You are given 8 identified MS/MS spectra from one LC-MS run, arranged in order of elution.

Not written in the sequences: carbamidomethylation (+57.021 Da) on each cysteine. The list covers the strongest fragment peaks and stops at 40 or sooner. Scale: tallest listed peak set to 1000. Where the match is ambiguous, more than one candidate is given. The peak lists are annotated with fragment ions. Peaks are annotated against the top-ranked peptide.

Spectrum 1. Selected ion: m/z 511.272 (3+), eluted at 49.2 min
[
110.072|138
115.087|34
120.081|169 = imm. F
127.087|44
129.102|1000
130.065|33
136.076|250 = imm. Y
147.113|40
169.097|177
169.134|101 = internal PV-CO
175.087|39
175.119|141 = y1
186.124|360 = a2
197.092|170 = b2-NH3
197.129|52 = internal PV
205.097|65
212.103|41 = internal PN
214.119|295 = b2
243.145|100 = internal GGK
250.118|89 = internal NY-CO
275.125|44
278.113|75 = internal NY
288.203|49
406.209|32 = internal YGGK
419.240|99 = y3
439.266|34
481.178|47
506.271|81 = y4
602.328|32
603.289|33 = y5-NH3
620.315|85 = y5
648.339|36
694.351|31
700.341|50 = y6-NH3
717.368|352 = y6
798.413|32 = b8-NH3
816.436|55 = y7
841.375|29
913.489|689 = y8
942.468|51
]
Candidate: VNYGGKPVPNSPFR (99%)
Theoretical neutral mass: 1530.7943 Da | Share of listed intensity explained: 64% | Order taken from the database: V1-N2, Y3-K6, P12-F13

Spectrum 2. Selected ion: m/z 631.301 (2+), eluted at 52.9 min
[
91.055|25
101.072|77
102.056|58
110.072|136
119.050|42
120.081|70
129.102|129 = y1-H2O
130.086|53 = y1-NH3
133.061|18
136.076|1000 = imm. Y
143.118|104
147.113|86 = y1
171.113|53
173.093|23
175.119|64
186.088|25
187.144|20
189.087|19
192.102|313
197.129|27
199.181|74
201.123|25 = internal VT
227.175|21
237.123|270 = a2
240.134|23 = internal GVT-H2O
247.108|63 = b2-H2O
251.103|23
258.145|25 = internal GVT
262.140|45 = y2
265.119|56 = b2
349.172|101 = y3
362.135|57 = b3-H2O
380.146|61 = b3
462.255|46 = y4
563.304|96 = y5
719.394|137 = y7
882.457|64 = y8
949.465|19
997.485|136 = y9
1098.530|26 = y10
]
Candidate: YTDYGVTLSDK (99%)
Theoretical neutral mass: 1260.5874 Da | Share of listed intensity explained: 67% | Order taken from the database: G5-V6

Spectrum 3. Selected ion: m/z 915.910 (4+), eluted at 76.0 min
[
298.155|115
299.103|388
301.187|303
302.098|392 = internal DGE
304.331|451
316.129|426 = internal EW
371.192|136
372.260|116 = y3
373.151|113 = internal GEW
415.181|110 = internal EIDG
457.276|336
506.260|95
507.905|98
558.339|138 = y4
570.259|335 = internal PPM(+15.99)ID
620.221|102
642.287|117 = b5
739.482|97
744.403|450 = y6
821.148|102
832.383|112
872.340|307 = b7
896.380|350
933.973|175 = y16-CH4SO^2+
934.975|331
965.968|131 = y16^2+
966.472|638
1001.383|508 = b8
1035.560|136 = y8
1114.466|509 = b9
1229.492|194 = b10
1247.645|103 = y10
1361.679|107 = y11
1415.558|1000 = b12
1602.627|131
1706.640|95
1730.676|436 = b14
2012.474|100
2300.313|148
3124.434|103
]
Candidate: KPDDWDDEIDGEWEPPM(+15.99)IDNPDYKGEWKPK (90%)
Theoretical neutral mass: 3659.6039 Da | Share of listed intensity explained: 58% | Order taken from the database: K1-W5, G11-E12, W13-E14, P15-D19, P21-D22, Y23-K24, G25-E26, K28-K30

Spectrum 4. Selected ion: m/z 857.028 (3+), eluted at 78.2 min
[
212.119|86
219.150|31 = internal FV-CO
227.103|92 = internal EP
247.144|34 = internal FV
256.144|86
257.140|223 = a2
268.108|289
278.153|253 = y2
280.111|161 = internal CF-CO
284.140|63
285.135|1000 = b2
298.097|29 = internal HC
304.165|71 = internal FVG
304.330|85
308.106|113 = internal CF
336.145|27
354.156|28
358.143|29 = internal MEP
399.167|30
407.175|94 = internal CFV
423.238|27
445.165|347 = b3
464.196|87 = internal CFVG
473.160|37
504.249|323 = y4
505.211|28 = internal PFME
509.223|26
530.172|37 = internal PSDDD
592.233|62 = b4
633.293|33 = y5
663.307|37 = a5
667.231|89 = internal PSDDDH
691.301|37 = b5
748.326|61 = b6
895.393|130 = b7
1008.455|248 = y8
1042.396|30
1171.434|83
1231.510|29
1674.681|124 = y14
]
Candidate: FHCFVGFPSDDDHPFMEPEMK (99%)
Theoretical neutral mass: 2568.0548 Da | Share of listed intensity explained: 80% | Order taken from the database: F1-H2, P8-H13, P14-M16, P18-E19, M20-K21

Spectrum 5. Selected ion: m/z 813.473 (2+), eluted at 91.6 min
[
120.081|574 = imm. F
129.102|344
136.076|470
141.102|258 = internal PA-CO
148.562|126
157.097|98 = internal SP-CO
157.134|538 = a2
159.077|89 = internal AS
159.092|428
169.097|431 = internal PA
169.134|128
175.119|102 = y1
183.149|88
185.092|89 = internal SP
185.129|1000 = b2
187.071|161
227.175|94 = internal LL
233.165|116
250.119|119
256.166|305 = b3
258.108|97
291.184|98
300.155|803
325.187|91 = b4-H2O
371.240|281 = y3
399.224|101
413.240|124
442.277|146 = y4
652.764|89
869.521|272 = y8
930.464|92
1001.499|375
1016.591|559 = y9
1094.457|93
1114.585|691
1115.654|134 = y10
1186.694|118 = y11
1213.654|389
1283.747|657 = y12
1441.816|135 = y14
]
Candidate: AIASPAVFNSLLAPVR (99%)
Theoretical neutral mass: 1624.9301 Da | Share of listed intensity explained: 55% | Order taken from the database: A1-I2, N9-L12, P14-V15

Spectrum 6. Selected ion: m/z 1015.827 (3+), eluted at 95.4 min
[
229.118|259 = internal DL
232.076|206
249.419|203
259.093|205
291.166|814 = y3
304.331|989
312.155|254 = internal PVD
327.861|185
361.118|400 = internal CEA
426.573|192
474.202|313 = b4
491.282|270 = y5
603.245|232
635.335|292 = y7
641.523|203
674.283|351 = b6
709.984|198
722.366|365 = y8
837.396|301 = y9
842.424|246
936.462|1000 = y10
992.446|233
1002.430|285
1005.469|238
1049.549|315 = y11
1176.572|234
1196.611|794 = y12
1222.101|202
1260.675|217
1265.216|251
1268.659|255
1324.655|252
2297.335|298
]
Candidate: ICEAAEPPPCQTPVDLAFIVDSSGSIGSK (90%)
Theoretical neutral mass: 3044.4471 Da | Share of listed intensity explained: 52% | Order taken from the database: I1-A4, A5-E6, P7-A17, S23-G24, S25-I26, G27-K29

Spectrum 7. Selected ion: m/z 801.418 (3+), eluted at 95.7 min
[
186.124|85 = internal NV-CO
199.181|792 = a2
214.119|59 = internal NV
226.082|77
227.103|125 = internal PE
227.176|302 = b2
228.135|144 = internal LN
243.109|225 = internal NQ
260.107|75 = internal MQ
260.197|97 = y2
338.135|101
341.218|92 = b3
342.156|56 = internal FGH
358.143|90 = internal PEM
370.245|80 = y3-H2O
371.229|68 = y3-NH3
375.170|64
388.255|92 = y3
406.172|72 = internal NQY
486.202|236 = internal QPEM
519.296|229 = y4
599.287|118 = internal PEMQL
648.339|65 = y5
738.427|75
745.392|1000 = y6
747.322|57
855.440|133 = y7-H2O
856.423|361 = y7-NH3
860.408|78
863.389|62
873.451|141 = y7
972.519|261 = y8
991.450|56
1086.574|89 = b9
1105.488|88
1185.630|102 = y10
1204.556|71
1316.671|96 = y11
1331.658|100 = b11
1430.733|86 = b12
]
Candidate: LLNQYFGHLMNVVQPEMQLK (99%)
Theoretical neutral mass: 2401.2286 Da | Share of listed intensity explained: 88% | Order taken from the database: Q4-L9, L19-K20

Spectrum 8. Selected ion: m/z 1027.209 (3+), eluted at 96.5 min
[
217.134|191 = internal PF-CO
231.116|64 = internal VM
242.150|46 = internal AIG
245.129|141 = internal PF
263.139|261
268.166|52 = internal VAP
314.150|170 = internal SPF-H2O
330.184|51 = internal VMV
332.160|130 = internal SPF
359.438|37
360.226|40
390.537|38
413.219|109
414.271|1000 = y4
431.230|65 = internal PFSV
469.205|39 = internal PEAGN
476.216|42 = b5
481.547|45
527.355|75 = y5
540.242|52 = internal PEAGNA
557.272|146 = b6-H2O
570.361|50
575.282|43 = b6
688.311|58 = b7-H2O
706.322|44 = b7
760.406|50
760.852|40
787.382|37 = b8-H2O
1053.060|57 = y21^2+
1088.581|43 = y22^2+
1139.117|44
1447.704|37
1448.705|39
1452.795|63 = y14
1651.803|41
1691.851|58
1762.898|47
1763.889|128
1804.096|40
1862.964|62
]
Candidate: GSPFSVMVVAPEAGNAIGRPCGVGLEIPGLK (90%)
Theoretical neutral mass: 3078.5994 Da | Share of listed intensity explained: 69% | Order taken from the database: G1-S5, P11-I17, G18-E26, P28-K31

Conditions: Proteolytic enzyme: trypsin. Recorded on Q Exactive.